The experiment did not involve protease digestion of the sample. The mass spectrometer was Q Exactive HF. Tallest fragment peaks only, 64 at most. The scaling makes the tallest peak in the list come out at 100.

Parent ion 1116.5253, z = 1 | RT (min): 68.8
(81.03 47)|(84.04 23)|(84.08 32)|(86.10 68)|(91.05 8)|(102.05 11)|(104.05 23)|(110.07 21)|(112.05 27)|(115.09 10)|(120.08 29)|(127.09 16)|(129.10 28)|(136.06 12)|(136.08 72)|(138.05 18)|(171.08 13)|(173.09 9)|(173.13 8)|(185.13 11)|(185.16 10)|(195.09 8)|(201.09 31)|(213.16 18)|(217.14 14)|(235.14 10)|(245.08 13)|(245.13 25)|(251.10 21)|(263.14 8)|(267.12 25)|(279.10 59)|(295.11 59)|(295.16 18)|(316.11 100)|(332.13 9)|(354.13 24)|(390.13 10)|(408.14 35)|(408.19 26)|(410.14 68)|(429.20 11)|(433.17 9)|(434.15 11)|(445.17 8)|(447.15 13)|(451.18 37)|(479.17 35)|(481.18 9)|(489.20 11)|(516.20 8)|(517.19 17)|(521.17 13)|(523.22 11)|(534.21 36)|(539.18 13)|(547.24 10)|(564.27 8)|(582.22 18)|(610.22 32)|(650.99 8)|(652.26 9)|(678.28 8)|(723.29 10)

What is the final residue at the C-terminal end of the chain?
That is leucine or isoleucine (L/I).

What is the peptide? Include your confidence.
AEDYMIVYL (99%)

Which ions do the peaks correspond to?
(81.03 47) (none)|(84.04 23) (imm(E-18))|(84.08 32) (none)|(86.10 68) (imm(L/I))|(91.05 8) (none)|(102.05 11) (imm(E))|(104.05 23) (imm(M))|(110.07 21) (none)|(112.05 27) (none)|(115.09 10) (none)|(120.08 29) (none)|(127.09 16) (none)|(129.10 28) (none)|(136.06 12) (none)|(136.08 72) (imm(Y))|(138.05 18) (none)|(171.08 13) (none)|(173.09 9) (a2)|(173.13 8) (none)|(185.13 11) (none)|(185.16 10) (none)|(195.09 8) (none)|(201.09 31) (b2)|(213.16 18) (none)|(217.14 14) (none)|(235.14 10) (none)|(245.08 13) (none)|(245.13 25) (none)|(251.10 21) (none)|(263.14 8) (none)|(267.12 25) (none)|(279.10 59) (none)|(295.11 59) (none)|(295.16 18) (y2)|(316.11 100) (b3)|(332.13 9) (none)|(354.13 24) (none)|(390.13 10) (internal-EDY-18)|(408.14 35) (internal-EDY)|(408.19 26) (internal-YMI)|(410.14 68) (internal-DYM)|(429.20 11) (none)|(433.17 9) (none)|(434.15 11) (none)|(445.17 8) (none)|(447.15 13) (none)|(451.18 37) (a4)|(479.17 35) (b4)|(481.18 9) (none)|(489.20 11) (none)|(516.20 8) (none)|(517.19 17) (none)|(521.17 13) (none)|(523.22 11) (internal-DYMI)|(534.21 36) (none)|(539.18 13) (internal-EDYM)|(547.24 10) (none)|(564.27 8) (none)|(582.22 18) (a5)|(610.22 32) (b5)|(650.99 8) (none)|(652.26 9) (none)|(678.28 8) (none)|(723.29 10) (none)

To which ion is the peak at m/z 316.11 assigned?
At m/z 316.11: b3, corresponding to the first 3 residues (AED), charge 1+.

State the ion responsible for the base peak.
At m/z 316.11 the ion is b3, which denotes the first 3 residues (AED), charge 1+.